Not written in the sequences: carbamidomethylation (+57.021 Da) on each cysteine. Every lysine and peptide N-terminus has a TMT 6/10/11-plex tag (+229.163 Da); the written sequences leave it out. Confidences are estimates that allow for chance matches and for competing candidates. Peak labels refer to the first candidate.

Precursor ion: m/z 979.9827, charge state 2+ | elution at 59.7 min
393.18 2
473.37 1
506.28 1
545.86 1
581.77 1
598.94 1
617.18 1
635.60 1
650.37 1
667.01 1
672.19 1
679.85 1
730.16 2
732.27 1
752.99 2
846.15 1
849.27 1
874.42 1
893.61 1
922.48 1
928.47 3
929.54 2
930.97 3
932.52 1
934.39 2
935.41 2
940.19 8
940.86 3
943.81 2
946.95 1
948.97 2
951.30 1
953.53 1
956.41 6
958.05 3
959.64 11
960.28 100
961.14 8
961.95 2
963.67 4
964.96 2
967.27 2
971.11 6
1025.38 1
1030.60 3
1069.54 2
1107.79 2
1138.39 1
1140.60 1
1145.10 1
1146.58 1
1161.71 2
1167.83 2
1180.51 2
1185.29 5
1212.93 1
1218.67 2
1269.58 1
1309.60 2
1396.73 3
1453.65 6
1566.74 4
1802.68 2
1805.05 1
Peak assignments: 393.18 b1, 971.11 prec-H2O^2+, 1396.73 y11, 1453.65 y12, 1566.74 y13
Best match: YIGSYQQCINEAQR
Est. probability: 0.90
Mods: only the fixed ones
Theoretical neutral mass: 1957.9519 Da
Error: -0.5 ppm
Intensity explained: 9%
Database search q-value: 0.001
Neutral mass: 1957.951 Da
Residues the ladder does not order: S4-R14

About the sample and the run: This one is from Homo sapiens. The sample: fraction: 2. Cleaved with trypsin. Measured on Orbitrap Fusion Lumos (CID). Fragment masses are of low resolution, good to about 0.5 m/z.